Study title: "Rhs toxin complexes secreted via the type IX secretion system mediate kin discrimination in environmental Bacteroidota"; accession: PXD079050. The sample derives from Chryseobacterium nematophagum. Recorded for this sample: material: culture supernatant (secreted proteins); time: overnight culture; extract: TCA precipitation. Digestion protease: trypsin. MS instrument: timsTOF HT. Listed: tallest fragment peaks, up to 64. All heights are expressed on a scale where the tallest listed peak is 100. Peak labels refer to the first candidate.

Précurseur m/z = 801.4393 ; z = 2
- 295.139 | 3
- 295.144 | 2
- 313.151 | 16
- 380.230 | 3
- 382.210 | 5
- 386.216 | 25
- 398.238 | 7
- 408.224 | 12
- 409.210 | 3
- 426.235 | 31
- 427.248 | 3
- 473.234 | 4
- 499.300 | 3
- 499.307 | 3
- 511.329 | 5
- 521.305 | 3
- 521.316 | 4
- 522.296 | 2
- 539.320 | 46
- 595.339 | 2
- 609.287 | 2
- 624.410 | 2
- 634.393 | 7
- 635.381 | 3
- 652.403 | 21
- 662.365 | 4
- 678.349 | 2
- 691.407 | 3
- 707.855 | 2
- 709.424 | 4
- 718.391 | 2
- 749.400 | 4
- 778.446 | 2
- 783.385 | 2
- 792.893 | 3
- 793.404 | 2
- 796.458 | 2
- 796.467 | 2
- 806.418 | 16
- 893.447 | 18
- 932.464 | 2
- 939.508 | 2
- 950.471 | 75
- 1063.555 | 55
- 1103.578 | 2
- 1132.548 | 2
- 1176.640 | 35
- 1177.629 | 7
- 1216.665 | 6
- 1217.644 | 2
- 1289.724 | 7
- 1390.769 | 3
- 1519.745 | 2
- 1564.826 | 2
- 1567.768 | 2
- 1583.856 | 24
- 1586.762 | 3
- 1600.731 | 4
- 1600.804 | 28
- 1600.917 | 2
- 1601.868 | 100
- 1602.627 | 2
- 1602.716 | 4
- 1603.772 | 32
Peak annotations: y3+ +PNR (386.22); y4+ +I (499.30); y5+ +Y (662.37); y6+ +S (749.40); y7+ +G (806.42); y8+ +S (893.45); y9+ +G (950.47); y10+ +I (1063.56); y11+ +I (1176.64); y12+ +I (1289.72); y13+ +T (1390.77); b3+ +PNT (313.15); b4+ +I (426.24); b5+ +I (539.32); b6+ +I (652.40); b7+ +G (709.42); b8+ +S (796.46); b11+ +GSY (1103.58); b12+ +I (1216.67); y9-H2O+ (932.46); b3-H2O+ (295.14); b4-H2O+ (408.22); b4-NH3+ (409.21); b5-H2O+ (521.31); b5-NH3+ (522.30); b6-H2O+ (634.39); b6-NH3+ (635.38); b8-H2O+ (778.45); a4+ (398.24); a5+ (511.33); a6+ (624.41); p+ (1601.87)
Assignment: PNTIIIGSGSYIPNR (very high, 99%)
Formula: C71H116N20O22
Precursor mass error: +4.2 ppm
Cleavages seen: 11 of 14
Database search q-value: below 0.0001
Observed mass: 1600.864 Da
Residues whose order the peaks leave open: P1-N2, P13-R15